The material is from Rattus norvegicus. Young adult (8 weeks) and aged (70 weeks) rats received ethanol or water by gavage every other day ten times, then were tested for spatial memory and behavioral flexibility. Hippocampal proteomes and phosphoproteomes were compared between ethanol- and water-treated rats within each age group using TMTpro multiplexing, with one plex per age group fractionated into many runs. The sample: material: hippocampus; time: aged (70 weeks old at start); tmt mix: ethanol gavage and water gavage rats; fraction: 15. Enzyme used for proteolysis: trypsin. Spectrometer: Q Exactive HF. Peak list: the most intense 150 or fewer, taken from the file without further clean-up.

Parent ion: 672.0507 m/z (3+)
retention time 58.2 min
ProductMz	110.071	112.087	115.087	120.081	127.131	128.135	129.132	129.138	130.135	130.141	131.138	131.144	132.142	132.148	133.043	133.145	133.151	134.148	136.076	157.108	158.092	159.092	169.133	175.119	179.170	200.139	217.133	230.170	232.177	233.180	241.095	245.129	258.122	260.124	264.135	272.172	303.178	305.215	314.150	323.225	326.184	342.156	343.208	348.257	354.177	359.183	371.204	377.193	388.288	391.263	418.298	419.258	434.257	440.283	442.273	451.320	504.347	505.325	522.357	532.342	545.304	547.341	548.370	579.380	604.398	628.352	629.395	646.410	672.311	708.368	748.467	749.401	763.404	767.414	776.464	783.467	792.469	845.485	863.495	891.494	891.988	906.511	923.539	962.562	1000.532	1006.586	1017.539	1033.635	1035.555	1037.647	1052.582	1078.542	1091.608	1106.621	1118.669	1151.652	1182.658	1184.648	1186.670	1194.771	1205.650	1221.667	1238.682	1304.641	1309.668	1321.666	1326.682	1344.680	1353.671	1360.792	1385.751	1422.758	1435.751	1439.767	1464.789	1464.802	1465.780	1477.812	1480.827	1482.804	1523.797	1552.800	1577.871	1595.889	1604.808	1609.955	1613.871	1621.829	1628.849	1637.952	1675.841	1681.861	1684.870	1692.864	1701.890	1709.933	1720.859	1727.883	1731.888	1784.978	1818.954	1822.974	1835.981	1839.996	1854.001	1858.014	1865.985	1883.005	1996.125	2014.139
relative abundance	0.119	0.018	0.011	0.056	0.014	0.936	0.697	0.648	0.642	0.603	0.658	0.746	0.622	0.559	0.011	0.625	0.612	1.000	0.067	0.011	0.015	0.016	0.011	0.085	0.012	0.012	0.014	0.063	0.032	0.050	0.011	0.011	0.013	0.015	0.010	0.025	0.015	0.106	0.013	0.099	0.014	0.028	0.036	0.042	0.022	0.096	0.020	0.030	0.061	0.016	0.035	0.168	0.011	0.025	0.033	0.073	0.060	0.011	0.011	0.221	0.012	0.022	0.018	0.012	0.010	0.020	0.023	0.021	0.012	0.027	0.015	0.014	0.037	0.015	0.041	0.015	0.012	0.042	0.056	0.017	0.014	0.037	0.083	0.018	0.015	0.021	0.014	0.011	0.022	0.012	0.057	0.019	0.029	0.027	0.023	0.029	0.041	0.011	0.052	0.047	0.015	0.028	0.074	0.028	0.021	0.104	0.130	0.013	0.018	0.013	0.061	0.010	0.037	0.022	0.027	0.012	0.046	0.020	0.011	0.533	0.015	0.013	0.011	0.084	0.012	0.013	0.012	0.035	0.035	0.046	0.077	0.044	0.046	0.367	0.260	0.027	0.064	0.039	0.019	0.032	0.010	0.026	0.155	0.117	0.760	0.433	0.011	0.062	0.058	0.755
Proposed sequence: [TMTpro]-NLPFSVENK[TMTpro]W[Oxidation]R, probability 0.90
Chemical formula: C80[13C]14H146N20[15N]4O24
Explained intensity: 70%
Bond coverage: 10 of 10
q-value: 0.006
Measured neutral mass: 2013.130 Da
Residues whose order the peaks leave open: none
Interpreted peaks: 112.087 is imm R-NH3; 120.081 is imm F; 127.131 is reporter; 128.135 is reporter; 129.132 is reporter; 129.138 is reporter; 130.135 is reporter; 130.141 is reporter; 131.138 is reporter; 131.144 is reporter; 132.142 is reporter; 132.148 is reporter; 133.145 is reporter; 133.151 is reporter; 134.148 is reporter; 157.108 is y1-H2O; 158.092 is y1-NH3; 159.092 is imm W; 175.119 is y1; 305.215 is intact tag; 359.183 is y2-H2O; 377.193 is y2; 391.263 is a1; 419.258 is b1; 504.347 is a2; 532.342 is b2; 629.395 is b3; 748.467 is a4; 776.464 is b4; 792.469 is y3-NH3; 845.485 is b5-H2O; 863.495 is b5; 906.511 is y4-NH3; 923.539 is y4; 962.562 is b6; 1035.555 is y5-NH3; 1052.582 is y5; 1091.608 is b7; 1151.652 is y6; 1205.650 is b8; 1238.682 is y7; 1385.751 is y8; 1464.789 is y9-H2O; 1465.780 is y9-NH3; 1482.804 is y9; 1577.871 is y10-H2O; 1595.889 is y10; 1609.955 is a9; 1637.952 is b9; 2014.139 is precursor